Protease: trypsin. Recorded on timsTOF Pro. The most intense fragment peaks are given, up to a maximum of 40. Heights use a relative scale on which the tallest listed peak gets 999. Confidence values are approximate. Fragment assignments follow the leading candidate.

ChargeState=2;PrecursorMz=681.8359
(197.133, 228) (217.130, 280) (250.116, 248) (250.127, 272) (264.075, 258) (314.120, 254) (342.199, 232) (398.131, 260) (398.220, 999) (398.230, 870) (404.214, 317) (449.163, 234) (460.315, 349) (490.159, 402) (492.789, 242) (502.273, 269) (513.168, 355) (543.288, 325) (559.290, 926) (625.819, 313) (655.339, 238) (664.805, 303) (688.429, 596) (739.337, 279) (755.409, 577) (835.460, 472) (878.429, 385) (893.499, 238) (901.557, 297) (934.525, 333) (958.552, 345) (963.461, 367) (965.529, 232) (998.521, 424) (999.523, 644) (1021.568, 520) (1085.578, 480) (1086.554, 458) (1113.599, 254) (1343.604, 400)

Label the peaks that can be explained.
460.315,y4
688.429,y6
835.460,y7
998.521,y8
1085.578,y9
543.288,y9++
934.525,y8-CH4SO
1021.568,y9-CH4SO
250.116,a2

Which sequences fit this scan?
NYSYM(+15.99)DILLSK
P(correct): 99%

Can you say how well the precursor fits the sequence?
The expected m/z is 681.8341, making the error +2.6 ppm.

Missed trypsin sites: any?
It has none.

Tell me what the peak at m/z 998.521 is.
At m/z 998.521 the ion is y8, which denotes the last 8 residues (YMDILLSK), charge 1+.

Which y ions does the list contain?
y4, y6, y7, y8 and y9.